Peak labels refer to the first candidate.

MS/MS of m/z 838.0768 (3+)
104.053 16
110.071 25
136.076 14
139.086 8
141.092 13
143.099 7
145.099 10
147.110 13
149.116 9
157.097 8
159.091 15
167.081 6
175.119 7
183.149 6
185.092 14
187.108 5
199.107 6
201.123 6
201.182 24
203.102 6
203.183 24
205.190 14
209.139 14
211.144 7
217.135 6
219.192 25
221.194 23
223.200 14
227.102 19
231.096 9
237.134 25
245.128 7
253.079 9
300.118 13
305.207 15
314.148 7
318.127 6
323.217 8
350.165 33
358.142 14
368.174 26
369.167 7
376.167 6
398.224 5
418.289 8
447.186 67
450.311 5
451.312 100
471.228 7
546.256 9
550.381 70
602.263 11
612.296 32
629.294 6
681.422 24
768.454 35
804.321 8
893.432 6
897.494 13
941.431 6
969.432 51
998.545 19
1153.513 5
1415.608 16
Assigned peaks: 451.312 (y1) | 550.381 (y2) | 681.422 (y3) | 768.454 (y4) | 897.494 (y5) | 998.545 (y6) | 237.134 (b2) | 368.174 (b3) | 612.296 (b5) | 969.432 (b8) | 1153.513 (b10) | 1415.608 (b12) | 893.432 (y13-H2O++) | 350.165 (b3-H2O) | 209.139 (a2) | 941.431 (a8) | 157.097 (internal-PS-CO) | 167.081 (internal-PS-H2O) | 185.092 (internal-PS) | 199.107 (internal-PE-CO) | 201.123 (internal-VT) | 203.102 (internal-TE-CO) | 217.135 (internal-PF-CO) | 227.102 (internal-PE) | 231.096 (internal-TE) | 245.128 (internal-PF) | 300.118 (internal-TES-H2O) | 318.127 (internal-TES) | 358.142 (internal-PEM) | 376.167 (internal-MPF) | 447.186 (internal-PSFD) | 546.256 (internal-PSFDV) | 602.263 (internal-PFPEM) | 104.053 (imm M) | 110.071 (imm H)
Top candidate: HVMPFPEMPSFDVTESMVK[iTRAQ8plex] 0.99
Mods: an iTRAQ 8-plex tag on K19
Mass error: -2.7 ppm
Intensity explained: 69%
Cleavages seen: 12 of 18
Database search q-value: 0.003
Protein's organism: Penaeus vannamei
Measured neutral mass: 2511.209 Da
Order not fixed by the main ion series: H1-V2, P4-F5, P6-M8, P9-S10, F11-D12

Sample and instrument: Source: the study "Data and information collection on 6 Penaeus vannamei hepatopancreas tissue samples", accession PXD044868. The specimen is from Penaeus vannamei. The sample: material: hepatopancreas; treatment: white spot syndrome virus infection; time: 12 h post infection. The enzyme used for digestion was trypsin. Instrument: Q Exactive HF.